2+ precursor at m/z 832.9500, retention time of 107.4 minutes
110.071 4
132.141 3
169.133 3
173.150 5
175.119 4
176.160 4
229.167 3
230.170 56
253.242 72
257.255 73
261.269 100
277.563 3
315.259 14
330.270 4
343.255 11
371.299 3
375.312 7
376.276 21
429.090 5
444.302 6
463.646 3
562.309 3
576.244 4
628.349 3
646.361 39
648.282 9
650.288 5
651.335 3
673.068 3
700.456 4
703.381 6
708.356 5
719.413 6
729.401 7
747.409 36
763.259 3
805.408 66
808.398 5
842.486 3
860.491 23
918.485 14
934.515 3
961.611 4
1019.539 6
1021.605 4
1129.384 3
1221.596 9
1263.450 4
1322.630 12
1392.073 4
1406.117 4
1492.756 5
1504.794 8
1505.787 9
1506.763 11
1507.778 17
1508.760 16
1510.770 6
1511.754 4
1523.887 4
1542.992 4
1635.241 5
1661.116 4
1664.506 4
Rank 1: (+229.16)-LTSDTLPGC(+57.02)DK(+229.16)
How sure: 0.99
Molecular formula: C65[13C]8H123N15[15N]2O24S
Precursor error: -0.1 ppm
Share of listed intensity explained: 41%
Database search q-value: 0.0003
Protein: Bifunctional polynucleotide phosphatase/kinase (MGAL_10B068040, A0A8B6GZQ1)
Residues: 47-57
Fragment matches: [(230.17, "whole tag"), (315.26, "a(1)"), (343.26, "b(1)"), (376.28, "y(1)"), (444.30, "b(2)"), (628.35, "b(4)-H2O"), (646.36, "b(4)"), (651.34, "y(3)"), (708.36, "y(4)"), (719.41, "a(5)"), (729.40, "b(5)-H2O"), (747.41, "b(5)"), (805.41, "y(5)"), (842.49, "b(6)-H2O"), (860.49, "b(6)"), (918.49, "y(6)"), (1019.54, "y(7)"), (1221.60, "y(9)")]

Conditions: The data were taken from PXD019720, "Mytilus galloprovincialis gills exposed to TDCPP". The biological source of the sample is Mytilus galloprovincialis. Sample conditions: run type: fraction series; material: gills; mixed conditions: control, solvent control (acetone) and TDCPP 10 µg/L at 7 and 28 days; extract: high pH reversed-phase peptide fraction; fraction: fraction 4. The sample was digested using trypsin. The mass spectrometer used for acquisition was LTQ Orbitrap Elite.